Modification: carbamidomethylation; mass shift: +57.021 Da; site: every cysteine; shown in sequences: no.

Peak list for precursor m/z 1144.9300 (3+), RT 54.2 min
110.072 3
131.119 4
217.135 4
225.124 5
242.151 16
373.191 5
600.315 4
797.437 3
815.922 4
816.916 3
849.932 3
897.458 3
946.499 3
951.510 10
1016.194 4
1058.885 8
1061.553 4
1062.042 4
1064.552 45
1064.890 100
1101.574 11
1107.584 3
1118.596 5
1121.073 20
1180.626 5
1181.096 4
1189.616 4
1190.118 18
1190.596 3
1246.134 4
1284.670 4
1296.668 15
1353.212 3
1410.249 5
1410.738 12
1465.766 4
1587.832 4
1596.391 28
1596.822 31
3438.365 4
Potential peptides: {"IQPFQNLTLHPASSSLHYSLQLFEGMKAFK": 0.90}
Modified residues: none | Molecular formula: C159H242N40O43S | Bonds covered: 9 of 29 | Protein match: Branched-chain-amino-acid aminotransferase, mitochondrial (BCAT2, O15382) | Neutral mass: 3431.768 Da
Marked peaks: 849.932 = y14++, 1121.073 = y20++, 1189.616 = y21++, 1246.134 = y22++, 1296.668 = y23++, 1353.212 = y24++, 1410.249 = y25++, 1064.552 = y28+++, 242.151 = b2, 1061.553 = b19++, 1180.626 = y10-H2O, 897.458 = y15-H2O++, 1181.096 = y21-NH3++, 1465.766 = y26-NH3++, 1587.832 = y28-NH3++, 225.124 = b2-NH3, 600.315 = int(PFQNL), 110.072 = imm. H, 1064.890 = y28+++ isotope, 1410.738 = y25++ isotope

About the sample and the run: This sample is of Homo sapiens origin. Proteolytic enzyme: trypsin. Precursors were fragmented using HCD.